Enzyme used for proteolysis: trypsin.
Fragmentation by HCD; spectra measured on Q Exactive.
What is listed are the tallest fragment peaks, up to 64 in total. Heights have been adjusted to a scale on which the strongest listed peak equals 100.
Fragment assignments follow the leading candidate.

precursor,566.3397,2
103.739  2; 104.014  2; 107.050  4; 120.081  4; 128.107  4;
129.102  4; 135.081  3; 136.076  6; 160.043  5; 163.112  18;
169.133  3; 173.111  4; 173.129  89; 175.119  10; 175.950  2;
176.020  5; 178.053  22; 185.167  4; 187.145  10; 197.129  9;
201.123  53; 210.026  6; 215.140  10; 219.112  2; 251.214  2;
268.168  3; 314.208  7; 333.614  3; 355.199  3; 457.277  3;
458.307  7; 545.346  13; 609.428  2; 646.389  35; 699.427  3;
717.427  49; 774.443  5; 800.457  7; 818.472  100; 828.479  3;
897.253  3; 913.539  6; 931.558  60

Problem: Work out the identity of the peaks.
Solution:
* 175.119 = y_1
* 458.307 = y_4
* 545.346 = y_5
* 646.389 = y_6
* 717.427 = y_7
* 818.472 = y_8
* 931.558 = y_9
* 201.123 = b_2
* 314.208 = b_3
* 800.457 = y_8-H2O
* 913.539 = y_9-H2O
* 457.277 = y_9-H2O 2+
* 173.129 = a_2
* 187.145 = int IT-CO
* 197.129 = int IT-H2O
* 215.140 = int IT

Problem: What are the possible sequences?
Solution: SIITATSALVR (confidence 0.99)

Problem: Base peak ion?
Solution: Assignment for m/z 818.472: y_8, i.e. the last 8 residues (TATSALVR), charge 1+.

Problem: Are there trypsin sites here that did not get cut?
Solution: The peptide contains none.